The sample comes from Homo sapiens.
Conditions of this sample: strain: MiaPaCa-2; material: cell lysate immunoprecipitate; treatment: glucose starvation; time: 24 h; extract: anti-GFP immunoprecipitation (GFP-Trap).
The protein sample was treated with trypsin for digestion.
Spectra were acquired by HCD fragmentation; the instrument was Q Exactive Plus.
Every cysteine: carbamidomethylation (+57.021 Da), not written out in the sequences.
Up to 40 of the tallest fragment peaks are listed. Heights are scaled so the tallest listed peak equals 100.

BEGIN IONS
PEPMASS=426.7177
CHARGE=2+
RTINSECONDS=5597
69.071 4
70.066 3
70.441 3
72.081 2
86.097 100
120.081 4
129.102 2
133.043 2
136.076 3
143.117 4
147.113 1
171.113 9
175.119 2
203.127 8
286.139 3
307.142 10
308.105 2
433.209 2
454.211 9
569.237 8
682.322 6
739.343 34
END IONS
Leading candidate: IGLDFCK
Chance of being right: 0.99
Runners-up: n/a
Theoretical neutral mass: 851.4211 Da
Explained intensity: 89%
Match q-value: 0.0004
Residues whose order the peaks leave open: none
Fragment assignments: 86.097 immonium L/I; 739.343 y6; 307.142 y2; 454.211 y3; 171.113 b2; 569.237 y4; 682.322 y5; 143.117 a2; 120.081 immonium F; 286.139 internal GLD; 433.209 internal GLDF; 308.105 internal FC; 133.043 immonium C(cam); 129.102 y1-H2O; 147.113 y1